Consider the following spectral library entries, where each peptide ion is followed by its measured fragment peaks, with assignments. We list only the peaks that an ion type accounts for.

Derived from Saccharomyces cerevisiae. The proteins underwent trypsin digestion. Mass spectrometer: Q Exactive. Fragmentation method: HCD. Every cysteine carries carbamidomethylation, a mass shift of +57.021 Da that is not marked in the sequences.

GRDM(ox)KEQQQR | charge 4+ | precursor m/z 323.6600
101.072 21 imm(Q)
112.087 26 imm(R-NH3)
175.119 100 y1
197.103 24 b2-NH3
214.130 24 b2
286.151 63 y2-NH3
303.179 87 y2
329.157 72 b3
367.170 26 b6^2
414.210 54 y3-NH3
Probability: 99%